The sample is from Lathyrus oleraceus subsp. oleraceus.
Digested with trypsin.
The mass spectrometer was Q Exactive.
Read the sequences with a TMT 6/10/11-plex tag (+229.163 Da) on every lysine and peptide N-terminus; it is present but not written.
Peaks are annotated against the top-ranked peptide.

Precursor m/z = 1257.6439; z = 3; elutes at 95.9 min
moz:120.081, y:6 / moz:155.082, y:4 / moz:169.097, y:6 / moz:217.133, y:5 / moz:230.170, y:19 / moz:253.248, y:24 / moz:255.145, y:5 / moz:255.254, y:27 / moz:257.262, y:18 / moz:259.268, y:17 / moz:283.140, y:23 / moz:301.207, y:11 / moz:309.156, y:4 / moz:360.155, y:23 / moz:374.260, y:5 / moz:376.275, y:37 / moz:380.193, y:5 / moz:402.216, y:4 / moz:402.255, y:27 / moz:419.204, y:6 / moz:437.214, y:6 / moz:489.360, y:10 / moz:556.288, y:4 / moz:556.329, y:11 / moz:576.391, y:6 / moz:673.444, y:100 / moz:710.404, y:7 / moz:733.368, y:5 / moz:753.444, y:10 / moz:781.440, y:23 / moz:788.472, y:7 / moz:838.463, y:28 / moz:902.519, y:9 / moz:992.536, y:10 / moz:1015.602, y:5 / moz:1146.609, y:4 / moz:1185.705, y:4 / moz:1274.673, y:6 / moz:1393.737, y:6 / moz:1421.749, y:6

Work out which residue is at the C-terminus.
Lysine [K].

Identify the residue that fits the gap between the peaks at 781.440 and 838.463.
The gap comes to 57.023. The residue that fits is glycine (G), residue mass 57.021.

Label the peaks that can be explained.
376.275 y1+ +K, 489.360 y2+ +I, 576.391 y3+ +S, 673.444 y4+ +P, 788.472 y5+ +D, 902.519 y6+ +N, 1015.602 y7+ +L, 1185.705 y9+ +GL, 301.207 b1+ +A, 402.255 b2+ +T, 556.329 b4+ +PG, 710.404 b6+ +PG, 781.440 b7+ +A, 838.463 b8+ +G, 992.536 b10+ +PG, 1146.609 b12+ +PG, 1274.673 b14+ +AG, 1421.749 b15+ +F, 374.260 a2+, 753.444 a7+, 1393.737 a15+, 155.082 internal PG, 169.097 internal PA, 283.140 internal PAN, 309.156 internal PGPG, 360.155 internal PFD, 380.193 internal PANP, 437.214 internal PGPGAG, 120.081 imm(F), 230.170 cleaved tag

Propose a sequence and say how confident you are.
1. ATPGPGAGPGPGAGFPANPFDFSAMSGLLNDPSIK - confident, 99%

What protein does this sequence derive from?
STI1/HOP DP domain-containing protein (KIW84_056463, A0A9D4X3A9, Pisum sativum), residues 31 to 65.

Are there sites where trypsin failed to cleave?
Zero missed sites.